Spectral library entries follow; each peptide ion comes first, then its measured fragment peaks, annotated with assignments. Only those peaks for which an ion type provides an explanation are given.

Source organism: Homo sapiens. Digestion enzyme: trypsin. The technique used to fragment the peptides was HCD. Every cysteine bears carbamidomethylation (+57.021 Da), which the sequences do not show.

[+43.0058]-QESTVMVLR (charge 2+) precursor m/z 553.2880
#1 144.08;475 a1
#2 172.07;999 b1
#3 175.12;529 y1
#4 271.18;77 y2-NH3
#5 284.09;225 b2-NH3
#6 288.20;309 y2
#7 301.12;218 b2
#8 387.27;255 y3
#9 518.32;806 y4
#10 617.38;561 y5
#11 718.43;567 y6
#12 805.46;680 y7
#13 916.49;131 y8-H2O
#14 934.50;915 y8
Posterior probability: 0.99

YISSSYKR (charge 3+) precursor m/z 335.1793
#1 112.09;22 imm(R-NH3)
#2 136.08;999 imm(Y)
#3 147.08;114 int SS-CO
#4 157.06;22 int SS-H2O
#5 158.09;24 y1-NH3
#6 173.13;53 int IS-CO
#7 175.07;73 int SS
#8 175.12;233 y1
#9 183.11;12 int IS-H2O
#10 201.12;40 int IS
#11 249.16;207 a2
#12 277.16;13 b2
#13 286.19;16 y2-NH3
#14 303.21;64 y2
#15 364.19;25 b3
#16 466.28;105 y3
#17 536.29;14 y4-NH3
#18 553.31;252 y4
#19 623.32;14 y5-NH3
#20 640.34;189 y5
#21 709.36;21 y6-H2O
#22 710.35;15 y6-NH3
#23 727.37;242 y6
Posterior probability: 0.99

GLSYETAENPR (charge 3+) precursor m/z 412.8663
#1 136.08;194 imm(Y)
#2 143.12;999 a2
#3 145.10;56 int TA-CO
#4 158.09;36 y1-NH3
#5 171.11;229 b2
#6 173.09;88 int TA
#7 175.12;224 y1
#8 201.09;64 int AE
#9 223.11;867 int SY-CO
#10 226.08;62 int EN-H2O
#11 240.13;31 b3-H2O
#12 244.09;27 int EN
#13 251.10;272 int SY
#14 254.16;15 y2-H2O
#15 255.14;151 y2-NH3
#16 258.15;67 b3
#17 265.12;41 int YE-CO
#18 272.17;640 y2
#19 293.11;74 int YE
#20 362.13;43 int SYE-H2O
#21 368.20;25 y3-H2O
#22 369.19;109 y3-NH3
#23 380.14;53 int SYE
#24 386.21;677 y3
#25 497.25;153 y4-H2O
#26 515.26;957 y4
#27 532.24;42 b5-H2O
#28 586.29;384 y5
#29 633.29;132 b6-H2O
#30 651.30;15 b6
#31 669.33;32 y6-H2O
#32 687.34;328 y6
#33 704.32;44 b7-H2O
#34 798.37;185 y7-H2O
#35 816.38;214 y7
Posterior probability: 0.99